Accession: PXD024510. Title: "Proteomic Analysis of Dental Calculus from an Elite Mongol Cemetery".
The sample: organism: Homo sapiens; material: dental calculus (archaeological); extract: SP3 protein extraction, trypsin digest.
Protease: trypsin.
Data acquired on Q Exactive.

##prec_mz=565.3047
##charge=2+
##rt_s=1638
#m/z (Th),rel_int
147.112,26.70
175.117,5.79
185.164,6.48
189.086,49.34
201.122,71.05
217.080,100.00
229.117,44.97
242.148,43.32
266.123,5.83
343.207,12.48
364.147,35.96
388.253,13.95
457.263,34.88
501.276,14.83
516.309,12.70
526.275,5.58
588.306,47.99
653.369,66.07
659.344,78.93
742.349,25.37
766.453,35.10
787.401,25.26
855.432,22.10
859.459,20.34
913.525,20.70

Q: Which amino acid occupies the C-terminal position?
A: K (lysine).

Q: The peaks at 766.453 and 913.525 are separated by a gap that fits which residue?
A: A gap of 147.072 fits phenylalanine (F), residue mass 147.068.

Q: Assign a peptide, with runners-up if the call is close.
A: SEFLHQLQK
Probability correct: 99%

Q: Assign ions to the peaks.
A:
ion	m/z
y1	147.112
y3	388.253
y4	516.309
y5	653.369
y6	766.453
y7	913.525
y7(2+)	457.263
b2	217.080
b3	364.147
b6	742.349
b7	855.432
a2	189.086
internal QL	242.148
internal HQ	266.123
internal FLHQ	526.275

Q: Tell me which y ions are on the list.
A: y1, y3, y4, y5, y6 and y7.

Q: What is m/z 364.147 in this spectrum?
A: At m/z 364.147 the ion is b3, which denotes the first 3 residues (SEF), charge 1+.

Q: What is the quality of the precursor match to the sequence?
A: Calculation gives m/z 565.3037, hence an error of +1.8 ppm.

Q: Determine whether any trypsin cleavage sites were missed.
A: No, none.